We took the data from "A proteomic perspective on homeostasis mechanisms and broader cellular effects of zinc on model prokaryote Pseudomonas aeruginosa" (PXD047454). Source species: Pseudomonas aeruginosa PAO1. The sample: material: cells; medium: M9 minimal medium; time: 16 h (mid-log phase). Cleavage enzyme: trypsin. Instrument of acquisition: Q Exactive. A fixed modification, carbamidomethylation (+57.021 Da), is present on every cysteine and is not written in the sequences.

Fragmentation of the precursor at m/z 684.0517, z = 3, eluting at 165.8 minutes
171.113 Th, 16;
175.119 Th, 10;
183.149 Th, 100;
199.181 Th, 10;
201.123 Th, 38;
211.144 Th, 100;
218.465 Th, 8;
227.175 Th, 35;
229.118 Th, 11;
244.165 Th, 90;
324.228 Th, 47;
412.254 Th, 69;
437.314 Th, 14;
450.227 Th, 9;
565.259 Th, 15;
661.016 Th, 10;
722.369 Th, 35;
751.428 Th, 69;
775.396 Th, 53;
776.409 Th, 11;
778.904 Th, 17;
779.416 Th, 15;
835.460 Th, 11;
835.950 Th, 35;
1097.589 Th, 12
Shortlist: {"VAPLLLFAECGKPLEPAPK": "fairly high"}
Elemental formula: C96H156N22O25S; Explained intensity: 44%; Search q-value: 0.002; Protein match: UPF0149 protein PA5225 (PA5225, Q9HTW5); Protein positions: 162-180; Species: Pseudomonas aeruginosa; Stretches of unproven order: V1-A2, P3-L4, F7-K12, P13-E15, P16-A17, P18-K19
Peak labels:
| m/z | ion |
|---|---|
| 171.113 | b2 |
| 244.165 | y2 |
| 324.228 | int PLL |
| 412.254 | y4 |
| 437.314 | int PLLL |
| 722.369 | y13^2 |
| 751.428 | y7 |
| 778.904 | y14^2 |
| 835.460 | y15^2 |